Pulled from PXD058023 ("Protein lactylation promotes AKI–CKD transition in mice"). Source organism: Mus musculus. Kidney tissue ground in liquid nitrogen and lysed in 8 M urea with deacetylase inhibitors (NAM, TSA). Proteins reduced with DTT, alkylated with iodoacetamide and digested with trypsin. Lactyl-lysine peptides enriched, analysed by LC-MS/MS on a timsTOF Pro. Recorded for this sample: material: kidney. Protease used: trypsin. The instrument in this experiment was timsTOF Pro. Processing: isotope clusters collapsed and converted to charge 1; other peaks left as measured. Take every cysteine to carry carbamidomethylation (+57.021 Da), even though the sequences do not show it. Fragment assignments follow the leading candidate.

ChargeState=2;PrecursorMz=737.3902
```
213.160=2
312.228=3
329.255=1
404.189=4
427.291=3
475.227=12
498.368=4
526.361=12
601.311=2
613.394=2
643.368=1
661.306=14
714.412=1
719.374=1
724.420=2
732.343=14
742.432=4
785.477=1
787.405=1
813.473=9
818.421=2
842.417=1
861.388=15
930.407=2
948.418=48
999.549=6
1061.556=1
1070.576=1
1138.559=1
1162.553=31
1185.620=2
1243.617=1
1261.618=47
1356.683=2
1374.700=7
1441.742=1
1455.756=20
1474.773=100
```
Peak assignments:
y(3) +DNR	404.19
y(4) +A	475.23
y(5) +W	661.31
y(6) +A	732.34
y(7) +E	861.39
y(8) +S	948.42
y(9) +K[+86.0368]	1162.55
y(10) +V	1261.62
y(11) +L	1374.70
b(2) +VL	213.16
b(3) +V	312.23
b(4) +K[+86.0368]	526.36
b(5) +S	613.39
b(6) +E	742.43
b(7) +A	813.47
b(8) +W	999.55
b(10) +AD	1185.62
y(8)-H2O	930.41
y(10)-H2O	1243.62
y(11)-H2O	1356.68
b(6)-H2O	724.42
a(4)	498.37
a(7)	785.48
int. LVK[+86.0368]	427.29
What it could be:
#1 VLVK[+86.0368]SEAWADNR - 90%
PTMs: hydroxyisobutyrylation on K4
Chemical formula: C65H104N18O21
Calculated monoisotopic mass: 1472.7623 Da
Bonds covered: 10 of 11
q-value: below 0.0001
Protein: Perilipin-3 (Plin3, Q9DBG5)
Taxon: Mus musculus